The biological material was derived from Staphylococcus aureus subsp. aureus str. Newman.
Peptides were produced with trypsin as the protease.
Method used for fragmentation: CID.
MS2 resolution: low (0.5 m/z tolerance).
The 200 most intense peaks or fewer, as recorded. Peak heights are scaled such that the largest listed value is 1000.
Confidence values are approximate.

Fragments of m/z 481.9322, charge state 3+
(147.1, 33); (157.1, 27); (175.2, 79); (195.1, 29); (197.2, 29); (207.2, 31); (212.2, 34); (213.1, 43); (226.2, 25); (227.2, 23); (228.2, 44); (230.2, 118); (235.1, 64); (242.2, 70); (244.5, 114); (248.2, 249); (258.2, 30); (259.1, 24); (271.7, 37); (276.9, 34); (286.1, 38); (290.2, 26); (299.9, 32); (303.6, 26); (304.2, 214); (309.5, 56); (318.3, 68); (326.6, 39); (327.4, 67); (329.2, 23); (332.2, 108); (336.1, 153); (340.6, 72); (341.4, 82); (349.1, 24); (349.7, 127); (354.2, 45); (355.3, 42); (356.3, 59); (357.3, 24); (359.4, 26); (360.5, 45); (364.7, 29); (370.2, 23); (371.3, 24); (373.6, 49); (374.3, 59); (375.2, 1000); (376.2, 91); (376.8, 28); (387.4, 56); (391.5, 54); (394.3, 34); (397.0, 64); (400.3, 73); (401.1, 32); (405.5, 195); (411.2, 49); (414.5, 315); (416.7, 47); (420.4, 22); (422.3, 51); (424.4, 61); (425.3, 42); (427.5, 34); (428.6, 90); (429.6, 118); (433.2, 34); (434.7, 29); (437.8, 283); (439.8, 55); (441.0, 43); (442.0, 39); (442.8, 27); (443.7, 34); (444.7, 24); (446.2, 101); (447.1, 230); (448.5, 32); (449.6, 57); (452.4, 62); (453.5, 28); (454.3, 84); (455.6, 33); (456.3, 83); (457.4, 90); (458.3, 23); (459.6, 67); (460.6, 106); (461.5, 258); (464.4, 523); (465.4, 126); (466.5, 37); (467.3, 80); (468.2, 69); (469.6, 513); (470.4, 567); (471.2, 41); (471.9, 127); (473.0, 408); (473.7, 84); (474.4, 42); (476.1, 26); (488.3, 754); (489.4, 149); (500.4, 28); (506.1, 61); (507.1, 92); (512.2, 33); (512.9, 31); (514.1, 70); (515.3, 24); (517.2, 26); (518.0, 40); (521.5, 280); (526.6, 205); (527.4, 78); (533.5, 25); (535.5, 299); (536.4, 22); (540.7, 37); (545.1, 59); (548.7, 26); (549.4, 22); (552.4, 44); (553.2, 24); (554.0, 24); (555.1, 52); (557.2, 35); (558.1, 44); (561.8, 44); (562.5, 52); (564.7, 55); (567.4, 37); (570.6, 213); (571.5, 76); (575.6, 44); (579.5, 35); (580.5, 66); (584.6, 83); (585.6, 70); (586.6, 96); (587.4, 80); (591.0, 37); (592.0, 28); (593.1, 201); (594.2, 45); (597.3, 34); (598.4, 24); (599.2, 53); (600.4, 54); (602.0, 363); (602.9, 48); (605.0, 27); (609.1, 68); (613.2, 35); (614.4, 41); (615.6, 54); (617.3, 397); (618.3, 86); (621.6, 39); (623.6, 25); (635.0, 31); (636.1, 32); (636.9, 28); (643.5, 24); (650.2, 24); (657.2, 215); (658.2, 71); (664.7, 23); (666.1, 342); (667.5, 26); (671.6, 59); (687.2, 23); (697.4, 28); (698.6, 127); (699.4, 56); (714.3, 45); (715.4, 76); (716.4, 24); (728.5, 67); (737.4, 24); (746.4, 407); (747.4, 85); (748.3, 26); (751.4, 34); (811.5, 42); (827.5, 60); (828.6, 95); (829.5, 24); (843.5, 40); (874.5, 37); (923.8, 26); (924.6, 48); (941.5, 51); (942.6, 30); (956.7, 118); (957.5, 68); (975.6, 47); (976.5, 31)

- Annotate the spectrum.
  175.2 y1
242.2 b2
304.2 y2
349.7 b6(2+)
356.3 b3
375.2 y3
376.2 y3 M+1
405.5 b7-H2O(2+)
414.5 b7(2+)
437.8 y7(2+)
488.3 y4
489.4 y4 M+1
535.5 b9(2+)
602.0 y10(2+)
617.3 y5
618.3 y5 M+1
666.1 y11(2+)
698.6 b6
699.4 b6 M+1
746.4 y6
747.4 y6 M+1
827.5 b7
956.7 b8
957.5 b8 M+1

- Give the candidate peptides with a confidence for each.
  * IKNLTQEELAER - confident

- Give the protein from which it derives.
  Uncharacterized protein (NWMN_0964, A0A0H3KFQ1), residues 13 to 24.

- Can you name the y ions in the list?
  y1, y2, y3, y4, y5, y6, y7, y10 and y11.